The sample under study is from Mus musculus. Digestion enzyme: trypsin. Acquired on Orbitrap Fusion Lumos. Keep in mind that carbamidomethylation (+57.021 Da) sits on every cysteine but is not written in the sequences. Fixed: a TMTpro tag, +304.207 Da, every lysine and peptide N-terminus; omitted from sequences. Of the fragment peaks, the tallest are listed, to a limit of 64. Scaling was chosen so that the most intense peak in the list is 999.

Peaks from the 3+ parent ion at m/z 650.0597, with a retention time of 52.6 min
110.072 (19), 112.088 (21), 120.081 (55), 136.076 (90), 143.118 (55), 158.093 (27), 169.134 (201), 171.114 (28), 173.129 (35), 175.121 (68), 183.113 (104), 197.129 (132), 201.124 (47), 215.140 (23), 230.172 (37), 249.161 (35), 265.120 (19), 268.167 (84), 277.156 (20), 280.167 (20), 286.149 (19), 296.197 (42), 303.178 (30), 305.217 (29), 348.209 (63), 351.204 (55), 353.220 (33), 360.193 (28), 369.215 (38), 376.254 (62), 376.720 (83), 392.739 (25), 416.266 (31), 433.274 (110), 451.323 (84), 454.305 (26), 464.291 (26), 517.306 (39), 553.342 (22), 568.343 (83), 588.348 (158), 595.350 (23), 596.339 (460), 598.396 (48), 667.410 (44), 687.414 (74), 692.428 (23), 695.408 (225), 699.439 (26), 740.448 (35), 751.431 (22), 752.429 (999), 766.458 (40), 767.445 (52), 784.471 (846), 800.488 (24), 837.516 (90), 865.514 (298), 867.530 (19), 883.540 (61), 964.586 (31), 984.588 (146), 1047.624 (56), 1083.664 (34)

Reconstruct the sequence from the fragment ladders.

A neutral mass of 1947.157 Da follows from the precursor at m/z 650.0597 with charge 3+.

Start at 19.018 (water plus a proton) and follow the y series from the C-terminus:
y1 175.121: +156.103 = R
y(n) 303.178: +128.057 = perhaps Q, or A + G (order unknown)
y(n) 416.266: +113.088 = L/I
y(n) 588.348: +172.082 = perhaps A + T (order unknown)
y(n) 687.414: +99.066 = V
y(n) 784.471: +97.057 = P
y(n) 883.540: +99.069 = V
y(n) 984.588: +101.048 = T
y(n) 1083.664: +99.076 = V
Step from the last y ion to MH+: 864.50 = a stretch of undetermined residues

The b-ion series, read from the N-terminus, with a start of 1.007 (one proton):
b1 376.254: +375.247 = A with the terminal +304.21
b2 433.274: +57.020 = G
b3 596.339: +163.065 = Y
b4 695.408: +99.069 = V
b5 752.429: +57.021 = G
b6 865.514: +113.085 = L/I
b7 964.586: +99.072 = V

That gives AGYVGLVTVPV[gap 172.082]L[gap 128.057]R; these steps do not settle the rest. Read L as L or I.

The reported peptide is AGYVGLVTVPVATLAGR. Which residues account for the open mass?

AT weighs 172.085, for the gap of 172.082.
AG weighs 128.059, for the gap of 128.057.
The peptide's calculated mass is 1947.148 Da.

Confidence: 99%
Assigned peaks:
mz,ion
752.429,b5
784.471,y8
596.339,b3
865.514,b6
695.408,b4
169.134,int(VP-CO)
588.348,y6
984.588,y10
197.129,int(VP)
433.274,b2
183.113,int(VT-H2O)
837.516,a6
136.076,Imm-Y
268.167,int(PVA)
568.343,a3
687.414,y7
175.121,y1
376.254,b1
883.540,y9
1047.624,b8-H2O
143.118,int(GL-CO)
767.445,y8-NH3
201.124,int(VT)
667.410,a4
296.197,int(VPV)
766.458,y8-H2O
369.215,int(PVAT)
173.129,int(VT-CO)
1083.664,y11
964.586,b7
416.266,y4
303.178,y3
305.217,intact tag
171.114,int(GL)
158.093,y1-NH3
392.739,y8 2+
215.140,int(TL)
112.088,Imm-R-NH3
286.149,y3-NH3